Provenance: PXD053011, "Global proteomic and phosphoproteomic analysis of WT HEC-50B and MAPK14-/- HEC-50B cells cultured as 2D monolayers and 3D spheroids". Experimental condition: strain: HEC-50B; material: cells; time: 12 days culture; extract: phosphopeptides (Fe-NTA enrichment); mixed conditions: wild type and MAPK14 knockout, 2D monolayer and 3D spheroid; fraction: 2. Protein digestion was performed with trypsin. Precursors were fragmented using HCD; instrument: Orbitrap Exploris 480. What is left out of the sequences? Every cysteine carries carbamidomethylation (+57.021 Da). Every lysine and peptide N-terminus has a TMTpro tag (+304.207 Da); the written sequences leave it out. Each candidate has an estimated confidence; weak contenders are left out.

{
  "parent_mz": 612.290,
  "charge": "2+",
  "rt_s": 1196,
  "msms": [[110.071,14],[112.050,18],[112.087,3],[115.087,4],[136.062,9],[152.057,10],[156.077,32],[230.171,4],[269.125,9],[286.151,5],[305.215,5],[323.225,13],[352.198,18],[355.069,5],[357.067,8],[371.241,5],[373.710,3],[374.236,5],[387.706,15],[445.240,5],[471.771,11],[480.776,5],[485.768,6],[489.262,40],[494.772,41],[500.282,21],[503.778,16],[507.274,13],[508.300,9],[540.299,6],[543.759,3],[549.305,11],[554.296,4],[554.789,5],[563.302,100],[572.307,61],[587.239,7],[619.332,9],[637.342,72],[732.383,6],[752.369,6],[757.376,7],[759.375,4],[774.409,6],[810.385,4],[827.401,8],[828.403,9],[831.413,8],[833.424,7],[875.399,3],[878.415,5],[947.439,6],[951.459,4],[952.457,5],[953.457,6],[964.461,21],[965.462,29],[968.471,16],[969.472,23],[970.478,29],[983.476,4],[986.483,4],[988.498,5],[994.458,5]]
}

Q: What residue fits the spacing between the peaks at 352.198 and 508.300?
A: A residue mass of 156.101, that of arginine (R), matches the observed gap of 156.102.

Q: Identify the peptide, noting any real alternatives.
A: S[Phospho]DERPVH, firm

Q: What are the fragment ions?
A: 156.077 -> y1, 352.198 -> y3, 508.300 -> y4, 637.342 -> y5, 752.369 -> y6, 587.239 -> b2, 619.332 -> y5-H2O, 489.262 -> b2-H3PO4, 774.409 -> b4-H3PO4, 387.706 -> b4-H3PO4++, 485.768 -> b6-H3PO4++, 563.302 -> p-H3PO4++, 110.071 -> imm. H, 112.087 -> imm. R-NH3, 305.215 -> whole tag

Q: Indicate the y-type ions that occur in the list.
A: y1, y3, y4, y5 and y6.

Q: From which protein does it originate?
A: E3 ubiquitin-protein ligase TRIM33 (TRIM33, Q9UPN9), residues 1119 to 1125.